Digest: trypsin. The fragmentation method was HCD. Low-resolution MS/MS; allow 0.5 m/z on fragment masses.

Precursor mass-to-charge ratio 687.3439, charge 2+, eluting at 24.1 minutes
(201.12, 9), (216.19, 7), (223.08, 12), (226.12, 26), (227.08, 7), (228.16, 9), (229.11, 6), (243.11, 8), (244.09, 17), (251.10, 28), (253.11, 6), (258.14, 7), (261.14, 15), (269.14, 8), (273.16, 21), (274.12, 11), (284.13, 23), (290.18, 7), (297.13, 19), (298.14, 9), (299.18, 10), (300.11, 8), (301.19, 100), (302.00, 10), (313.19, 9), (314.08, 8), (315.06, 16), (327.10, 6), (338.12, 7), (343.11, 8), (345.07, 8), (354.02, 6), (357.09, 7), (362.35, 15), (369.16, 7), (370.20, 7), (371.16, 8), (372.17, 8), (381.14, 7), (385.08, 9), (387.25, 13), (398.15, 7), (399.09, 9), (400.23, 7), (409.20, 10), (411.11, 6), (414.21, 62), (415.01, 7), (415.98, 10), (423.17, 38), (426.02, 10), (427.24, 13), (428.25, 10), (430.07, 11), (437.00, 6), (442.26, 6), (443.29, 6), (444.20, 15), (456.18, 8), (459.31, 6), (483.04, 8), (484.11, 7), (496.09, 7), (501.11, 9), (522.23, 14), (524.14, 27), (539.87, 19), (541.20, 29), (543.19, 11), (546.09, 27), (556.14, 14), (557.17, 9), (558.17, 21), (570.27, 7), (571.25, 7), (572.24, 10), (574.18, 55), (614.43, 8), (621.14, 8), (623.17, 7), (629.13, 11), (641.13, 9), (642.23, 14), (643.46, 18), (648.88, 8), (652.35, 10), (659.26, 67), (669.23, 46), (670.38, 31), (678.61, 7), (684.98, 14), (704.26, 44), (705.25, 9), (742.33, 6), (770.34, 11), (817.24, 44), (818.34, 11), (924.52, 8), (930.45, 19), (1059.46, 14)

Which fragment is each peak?
541.20 (y5+), 704.26 (y6+), 817.24 (y7+), 409.20 (y7++), 930.45 (y8+), 1059.46 (y9+), 244.09 (b2+), 315.06 (b3+), 444.20 (b4+), 557.17 (b5+), 226.12 (b2-H2O+), 297.13 (b3-H2O+), 426.02 (b4-H2O+), 652.35 (b6-H2O+), 705.25 (y6+ M+1), 818.34 (y7+ M+1)

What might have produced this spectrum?
ENAEIIYGHTAR
Assignment confidence: almost certain, 99%
Alternative assignments: none found

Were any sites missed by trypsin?
No missed cleavages.

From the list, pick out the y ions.
y5, y6, y7, y8 and y9.